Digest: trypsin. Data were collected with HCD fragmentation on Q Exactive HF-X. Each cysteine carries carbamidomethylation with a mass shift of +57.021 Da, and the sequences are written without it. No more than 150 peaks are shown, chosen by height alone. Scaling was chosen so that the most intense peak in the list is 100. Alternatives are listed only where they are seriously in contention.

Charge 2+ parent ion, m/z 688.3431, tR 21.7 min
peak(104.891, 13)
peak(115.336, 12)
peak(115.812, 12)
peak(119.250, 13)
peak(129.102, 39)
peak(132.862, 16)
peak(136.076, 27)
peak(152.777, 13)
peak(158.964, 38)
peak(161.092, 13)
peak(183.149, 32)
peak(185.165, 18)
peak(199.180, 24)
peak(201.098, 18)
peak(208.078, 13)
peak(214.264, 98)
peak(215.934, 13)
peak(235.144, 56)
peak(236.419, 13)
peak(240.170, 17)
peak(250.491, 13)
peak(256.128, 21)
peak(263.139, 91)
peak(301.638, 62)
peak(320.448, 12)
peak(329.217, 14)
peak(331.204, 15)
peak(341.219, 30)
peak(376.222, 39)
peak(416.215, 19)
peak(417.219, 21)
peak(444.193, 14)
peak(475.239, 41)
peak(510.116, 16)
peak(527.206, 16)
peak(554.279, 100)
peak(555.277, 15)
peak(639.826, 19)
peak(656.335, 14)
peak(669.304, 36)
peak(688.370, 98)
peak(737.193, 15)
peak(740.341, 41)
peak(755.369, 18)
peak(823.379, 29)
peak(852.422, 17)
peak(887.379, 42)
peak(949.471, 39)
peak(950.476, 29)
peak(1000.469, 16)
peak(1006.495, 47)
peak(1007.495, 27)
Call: YVLIM(+15.99)AN(+0.98)HGGGAR
How sure: confident, 99%
Mods: oxidation on M5 and deamidation on N7 | Elemental formula: C59H94N18O18S | Monoisotopic mass: 1374.6714 Da | Precursor error: +0.2 ppm | Matched intensity: 34% | Backbone bonds with an ion: 7 of 12 | Measured neutral mass: 1374.672 Da
Fragment ions: immonium Y 136.076 | a2 235.144 | b2 263.139 | b3 376.222 | y5 417.219 | y9^2 444.193 | y6 554.279 | y7 669.304 | y8 740.341 | y9-CH4SO 823.379 | y9 887.379 | y10 1000.469